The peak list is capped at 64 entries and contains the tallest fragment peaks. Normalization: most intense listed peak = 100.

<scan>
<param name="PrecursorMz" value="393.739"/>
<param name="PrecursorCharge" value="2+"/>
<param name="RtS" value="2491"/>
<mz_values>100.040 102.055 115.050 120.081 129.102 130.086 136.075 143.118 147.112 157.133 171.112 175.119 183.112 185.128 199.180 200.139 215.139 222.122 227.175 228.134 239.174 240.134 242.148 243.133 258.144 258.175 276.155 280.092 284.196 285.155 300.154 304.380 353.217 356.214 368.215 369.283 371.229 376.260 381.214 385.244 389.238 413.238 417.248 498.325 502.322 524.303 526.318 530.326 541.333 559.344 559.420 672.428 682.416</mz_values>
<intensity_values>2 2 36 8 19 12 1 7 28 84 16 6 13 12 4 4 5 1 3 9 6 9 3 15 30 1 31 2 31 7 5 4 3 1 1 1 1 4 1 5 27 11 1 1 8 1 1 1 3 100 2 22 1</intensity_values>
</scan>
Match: (carb)-AIGILEK
Conf.: 0.50
Other contenders: (carb)-AIGLLEK (0.35)
Mass alone cannot separate the I and L versions.
Ion assignments (first sequence): imm(E) (102.055), b1 (115.050), y1-H2O (129.102), y1-NH3 (130.086), internal IG-CO (143.118), y1 (147.112), internal IG (171.112), internal IL-CO (199.180), a2 (200.139), internal LE-CO (215.139), internal IL (227.175), b2 (228.134), internal LE (243.133), y2-H2O (258.144), y2 (276.155), internal IGI (284.196), b3 (285.155), internal ILE (356.214), y3-H2O (371.229), y3 (389.238), internal GILE (413.238), y4 (502.322), y5-H2O (541.333), y5 (559.344), y6 (672.428)

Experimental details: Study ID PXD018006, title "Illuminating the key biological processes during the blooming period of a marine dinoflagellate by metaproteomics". The specimen is from Prorocentrum donghaiense. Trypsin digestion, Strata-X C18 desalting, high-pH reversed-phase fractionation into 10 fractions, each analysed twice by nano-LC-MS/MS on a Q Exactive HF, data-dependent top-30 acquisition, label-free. Conditions of this sample: material: cells (field phytoplankton); setting: coastal sea, dinoflagellate bloom area; extract: tryptic peptides, high-pH reversed-phase fraction. Protease for the digest: trypsin. Instrument = Q Exactive HF; fragmentation = HCD.